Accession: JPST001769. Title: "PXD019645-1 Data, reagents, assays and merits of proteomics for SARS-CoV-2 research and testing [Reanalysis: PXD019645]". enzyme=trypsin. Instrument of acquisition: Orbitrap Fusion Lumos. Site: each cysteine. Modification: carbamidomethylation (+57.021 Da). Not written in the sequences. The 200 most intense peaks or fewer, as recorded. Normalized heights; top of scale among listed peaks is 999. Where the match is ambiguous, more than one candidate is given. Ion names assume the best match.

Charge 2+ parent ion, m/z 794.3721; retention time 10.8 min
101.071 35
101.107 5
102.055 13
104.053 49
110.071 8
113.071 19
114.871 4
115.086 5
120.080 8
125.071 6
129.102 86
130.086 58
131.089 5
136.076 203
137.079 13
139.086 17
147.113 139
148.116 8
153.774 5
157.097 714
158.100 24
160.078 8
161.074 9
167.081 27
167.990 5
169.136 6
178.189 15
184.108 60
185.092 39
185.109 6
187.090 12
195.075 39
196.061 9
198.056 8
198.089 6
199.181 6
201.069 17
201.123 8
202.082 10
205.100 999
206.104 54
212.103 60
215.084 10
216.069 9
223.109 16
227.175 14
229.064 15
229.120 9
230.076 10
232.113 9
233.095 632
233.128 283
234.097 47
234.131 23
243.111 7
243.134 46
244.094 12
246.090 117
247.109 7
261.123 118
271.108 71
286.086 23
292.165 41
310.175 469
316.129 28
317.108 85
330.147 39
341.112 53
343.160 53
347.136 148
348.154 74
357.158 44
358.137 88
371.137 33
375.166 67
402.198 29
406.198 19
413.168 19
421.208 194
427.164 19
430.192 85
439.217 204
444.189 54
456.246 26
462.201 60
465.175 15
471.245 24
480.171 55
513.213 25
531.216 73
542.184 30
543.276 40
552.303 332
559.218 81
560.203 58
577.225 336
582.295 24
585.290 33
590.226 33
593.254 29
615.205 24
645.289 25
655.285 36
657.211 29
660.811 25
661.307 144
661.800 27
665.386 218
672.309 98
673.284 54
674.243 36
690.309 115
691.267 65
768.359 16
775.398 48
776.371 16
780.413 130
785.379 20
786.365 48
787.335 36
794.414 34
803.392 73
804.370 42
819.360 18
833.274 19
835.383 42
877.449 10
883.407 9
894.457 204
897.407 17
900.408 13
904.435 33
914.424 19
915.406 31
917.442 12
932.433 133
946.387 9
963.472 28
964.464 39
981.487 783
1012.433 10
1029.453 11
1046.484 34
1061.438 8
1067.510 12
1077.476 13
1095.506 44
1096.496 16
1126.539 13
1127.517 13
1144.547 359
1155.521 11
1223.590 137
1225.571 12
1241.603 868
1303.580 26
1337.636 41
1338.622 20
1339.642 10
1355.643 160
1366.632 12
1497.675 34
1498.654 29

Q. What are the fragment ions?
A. 147.113 = y1 +K | 310.175 = y2 +Y | 439.217 = y3 +E | 552.303 = y4 +L | 665.386 = y5 +I | 780.413 = y6 +D | 894.457 = y7 +N | 981.487 = y8 +S | 1144.547 = y9 +Y | 1241.603 = y10 +P | 1355.643 = y11 +N | 233.095 = b2 +TM | 347.136 = b3 +N | 444.189 = b4 +P | 129.102 = y1-H2O | 130.086 = y1-NH3 | 292.165 = y2-H2O | 421.208 = y3-H2O | 963.472 = y8-H2O | 964.464 = y8-NH3 | 1126.539 = y9-H2O | 1127.517 = y9-NH3 | 1223.590 = y10-H2O | 1337.636 = y11-H2O | 1338.622 = y11-NH3 | 215.084 = b2-H2O | 427.164 = b4-NH3 | 590.226 = b5-NH3 | 205.100 = a2 | 184.108 = NP-CO internal | 199.181 = IL-CO internal | 201.123 = DI-CO internal | 202.082 = SN internal | 212.103 = NP internal | 227.175 = IL internal | 229.120 = DI internal | 230.076 = ND internal | 233.128 = PY-CO internal | 243.134 = LE internal | 246.090 = MN internal | 261.123 = PY internal | 317.108 = SND internal | 343.160 = NDI internal | 348.154 = PYS internal | 375.166 = NPY internal | 406.198 = LEY internal | 430.192 = SNDI internal | 456.246 = NDIL internal | 471.245 = DILE internal | 480.171 = YSND internal | 577.225 = PYSND internal | 690.309 = PYSNDI internal | 101.107 = imm. K | 102.055 = imm. E | 104.053 = imm. M | 136.076 = imm. Y | 131.089 = y1-NH3 13C | 137.079 = imm. Y 13C | 148.116 = y1 13C | 206.104 = a2 13C | 234.097 = b2 13C | 234.131 = PY-CO internal 13C

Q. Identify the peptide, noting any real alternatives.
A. TMNPYSNDILEYK
Estimated confidence: 99%
Alternative assignments: none close